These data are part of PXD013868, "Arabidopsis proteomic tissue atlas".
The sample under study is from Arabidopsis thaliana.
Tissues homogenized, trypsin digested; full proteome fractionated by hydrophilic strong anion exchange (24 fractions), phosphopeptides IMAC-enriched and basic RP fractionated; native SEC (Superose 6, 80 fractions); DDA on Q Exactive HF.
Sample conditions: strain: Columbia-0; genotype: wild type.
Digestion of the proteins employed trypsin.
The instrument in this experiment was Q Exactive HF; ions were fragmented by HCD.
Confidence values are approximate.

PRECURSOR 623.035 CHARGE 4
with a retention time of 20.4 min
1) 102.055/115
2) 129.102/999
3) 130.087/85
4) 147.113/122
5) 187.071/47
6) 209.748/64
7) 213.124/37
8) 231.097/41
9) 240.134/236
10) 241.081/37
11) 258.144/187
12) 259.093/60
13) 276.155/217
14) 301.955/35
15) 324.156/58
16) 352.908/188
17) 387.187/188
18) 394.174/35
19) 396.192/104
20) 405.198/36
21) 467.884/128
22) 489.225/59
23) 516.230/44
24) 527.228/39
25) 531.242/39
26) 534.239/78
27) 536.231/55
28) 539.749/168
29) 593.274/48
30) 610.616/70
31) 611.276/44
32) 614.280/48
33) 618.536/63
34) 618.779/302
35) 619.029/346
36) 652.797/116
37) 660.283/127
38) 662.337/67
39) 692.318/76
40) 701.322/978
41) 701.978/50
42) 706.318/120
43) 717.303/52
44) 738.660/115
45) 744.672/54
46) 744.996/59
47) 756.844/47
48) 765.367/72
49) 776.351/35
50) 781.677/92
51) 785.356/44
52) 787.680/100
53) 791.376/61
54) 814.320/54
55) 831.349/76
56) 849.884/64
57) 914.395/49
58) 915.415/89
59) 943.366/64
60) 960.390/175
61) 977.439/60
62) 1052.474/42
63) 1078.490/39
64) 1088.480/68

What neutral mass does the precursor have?
2488.111 Da, found by subtracting 1.00728 from the m/z and multiplying the difference by 4.

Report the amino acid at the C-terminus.
K, that is, lysine.

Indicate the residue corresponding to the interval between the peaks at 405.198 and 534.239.
Gap 129.041: glutamate (E), residue mass 129.043.

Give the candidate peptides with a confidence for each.
- KEESGEGNEKPPETGEEKEEEK - near certain

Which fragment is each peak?
| m/z | ion |
|---|---|
| 102.055 | imm. E |
| 129.102 | y1-H2O |
| 130.087 | y1-NH3 |
| 147.113 | y1 |
| 187.071 | int(GE) |
| 231.097 | int(ET) |
| 240.134 | b2-H2O |
| 241.081 | int(EE-H2O) |
| 258.144 | b2 |
| 259.093 | int(EE) |
| 276.155 | y2 |
| 324.156 | int(PPE) |
| 387.187 | b3 |
| 396.192 | y6(2+) |
| 405.198 | y3 |
| 467.884 | y12(3+) |
| 489.225 | y8(2+) |
| 516.230 | y4-H2O |
| 531.242 | b5 |
| 534.239 | y4 |
| 536.231 | b10-NH3(2+) |
| 539.749 | y9(2+) |
| 593.274 | b11(2+) |
| 610.616 | y16(3+) |
| 618.536 | p-H2O(4+) |
| 618.779 | p-NH3(4+) |
| 619.029 | p-NH3(4+) isotope |
| 652.797 | y11(2+) |
| 660.283 | b6 |
| 662.337 | y5 |
| 692.318 | y12-H2O(2+) |
| 701.322 | y12(2+) |
| 706.318 | b13(2+) |
| 717.303 | b7 |
| 738.660 | b20(3+) |
| 744.672 | y20(3+) |
| 756.844 | b14(2+) |
| 765.367 | y13(2+) |
| 776.351 | b15-H2O(2+) |
| 781.677 | b21(3+) |
| 785.356 | b15(2+) |
| 787.680 | y21(3+) |
| 791.376 | y6 |
| 814.320 | b8-NH3 |
| 831.349 | b8 |
| 849.884 | b16(2+) |
| 914.395 | b17(2+) |
| 915.415 | y16(2+) |
| 943.366 | b9-NH3 |
| 960.390 | b9 |
| 977.439 | y8 |
| 1078.490 | y9 |
| 1088.480 | b10 |

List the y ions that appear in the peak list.
y1, y2, y3, y4, y5, y6, y8, y9, y11, y12, y13, y16, y20 and y21.

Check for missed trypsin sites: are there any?
Cleavage was missed after K1 and K18, for a total of 2.